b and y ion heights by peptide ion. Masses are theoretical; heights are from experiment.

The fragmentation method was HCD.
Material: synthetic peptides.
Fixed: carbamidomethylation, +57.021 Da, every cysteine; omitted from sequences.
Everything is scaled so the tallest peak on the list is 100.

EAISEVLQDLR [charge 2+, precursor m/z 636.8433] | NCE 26
175.119	8	y1
201.087	47	b2
288.203	19	y2
314.171	18	b3
322.690	1	y5^2
372.224	1	y6^2
401.203	6	b4
403.230	20	y3
436.745	1	y7^2
480.261	8	y8^2
530.246	8	b5
531.289	42	y4
536.803	17	y9^2
572.322	1	y10^2
629.314	12	b6
644.373	77	y5
742.398	4	b7
743.441	55	y6
870.457	1	b8
872.484	32	y7
959.516	100	y8
985.484	2	b9
1072.600	14	y9
1098.568	1	b10
1143.637	1	y10

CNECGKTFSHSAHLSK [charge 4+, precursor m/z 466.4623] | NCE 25
147.113	30	y1
234.145	21	y2
275.081	20	b2
321.682	16	y6^2
347.229	6	y3
372.193	13	y10^3
390.212	20	y7^2
404.123	6	b3
407.831	30	b10^3
433.728	16	y8^2
433.898	26	y12^3
436.841	24	b11^3
484.288	14	y4
487.242	43	y13^3
506.207	20	b13^3
507.262	30	y9^2
530.256	67	y14^3
555.325	18	y5
557.786	71	y10^2
568.270	100	y15^3
572.912	32	b15^3
642.357	46	y6
730.359	6	y13^2
758.806	29	b13^2

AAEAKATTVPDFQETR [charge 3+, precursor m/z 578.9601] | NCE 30
143.081	8	b2
175.119	7	y1
272.124	2	b3
276.167	9	y2
343.161	5	b4
398.185	2	y6^2
405.209	8	y3
446.712	99	y7^2
471.256	2	b5
533.268	12	y4
542.293	5	b6
643.341	5	b7
680.336	39	y5
730.357	5	b14^2
744.389	23	b8
795.363	36	y6
843.457	16	b9
892.416	100	y7

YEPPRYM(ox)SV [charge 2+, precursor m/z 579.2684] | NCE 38
118.086	6	y1
205.118	10	y2
293.113	25	b2
352.154	1	y3
384.689	4	y6^2
433.215	38	y7^2
671.318	7	y5
768.371	100	y6
865.424	86	y7
994.466	1	y8

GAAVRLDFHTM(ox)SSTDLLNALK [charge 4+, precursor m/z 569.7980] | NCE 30
129.066	11	b2
147.113	18	y1
200.103	3	b3
228.140	7	b5^2
260.197	16	y2
279.684	5	y5^2
299.171	31	b4
331.234	11	y3
336.226	5	y6^2
445.277	78	y4
484.259	4	b9^2
534.783	5	b10^2
558.361	77	y5
607.973	17	y16^3
608.301	23	b11^2
651.817	24	b12^2
671.445	21	y6
683.383	18	b7
695.333	8	b13^2
710.693	4	b20^3
716.709	12	y19^3
745.856	5	b14^2
786.472	16	y7
803.370	100	b15^2
830.452	5	b8
859.912	21	b16^2
887.520	4	y8
916.454	3	b17^2
967.511	7	b9

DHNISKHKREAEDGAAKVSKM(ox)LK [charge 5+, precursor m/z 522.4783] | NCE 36
147.113	38	y1
253.093	100	b2
260.197	10	y2
268.167	1	y4^2
284.130	1	b5^2
311.683	11	y5^2
361.217	23	y6^2
367.136	38	b3
407.232	14	y3
415.886	1	b10^3
416.707	3	b7^2
425.265	6	y7^2
431.567	5	y12^3
460.784	6	y8^2
480.220	20	b4
482.580	7	b12^3
520.922	7	b13^3
524.813	12	y10^2
535.327	10	y4
539.929	18	b14^3
563.608	23	b15^3
567.252	8	b5
582.326	9	y11^2
587.287	15	b16^3
592.993	14	y16^3
622.359	53	y5
638.679	16	y17^3
646.848	4	y12^2
663.008	2	b18^3
681.377	4	y18^3
695.347	4	b6
710.388	11	y19^3
721.428	20	y6
723.366	5	b12^2
734.717	3	b20^3
780.879	3	b13^2
809.390	11	b14^2
844.909	20	b15^2
880.427	15	b16^2

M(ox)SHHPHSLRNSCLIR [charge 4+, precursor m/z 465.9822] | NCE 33
175.119	16	y1
288.203	6	y2
303.626	3	b5^2
372.134	11	b3
401.287	6	y3
419.228	24	y10^3
451.579	55	y11^3
497.265	15	y12^3
509.193	9	b4
516.293	14	y8^2
542.951	10	y13^3
559.809	98	y9^2
571.962	8	y14^3
628.338	45	y10^2
676.864	100	y11^2
745.394	21	y12^2
762.393	4	y6

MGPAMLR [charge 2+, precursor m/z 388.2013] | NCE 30
175.119	18	y1
189.069	11	b2
288.203	9	y2
294.170	92	y5^2
322.681	7	y6^2
419.243	26	y3
490.281	55	y4
587.333	45	y5
644.355	100	y6

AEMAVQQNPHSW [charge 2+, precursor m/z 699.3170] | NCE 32
201.087	100	b2
205.097	3	y1
292.129	7	y2
332.127	83	b3
403.165	63	b4
429.188	40	y3
448.704	4	y7^2
498.238	5	y8^2
502.233	14	b5
526.241	89	y4
599.277	2	y10^2
630.292	4	b6
640.284	23	y5
758.350	4	b7
768.342	32	y6
872.393	2	b8
896.401	46	y7
995.469	52	y8
1066.506	33	y9
1197.547	15	y10

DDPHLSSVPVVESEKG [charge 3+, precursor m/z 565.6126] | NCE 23
204.134	3	y2
324.664	5	y6^2
420.209	6	y4
422.724	100	y8^2
426.198	5	b8^2
472.258	5	y9^2
474.725	13	b9^2
524.259	4	b10^2
549.251	12	y5
559.290	4	y11^2
573.793	1	b11^2
578.257	2	b5
648.320	25	y6
665.289	3	b6
732.888	1	y14^2
747.388	6	y7
752.321	9	b7
844.441	24	y8
851.389	17	b8
1047.510	3	b10

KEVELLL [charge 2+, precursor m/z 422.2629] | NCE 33
132.102	100	y1
243.632	1	b4^2
245.186	19	y2
258.145	14	b2
356.716	1	b6^2
357.213	14	b3
486.256	29	b4
599.340	84	b5
712.424	23	b6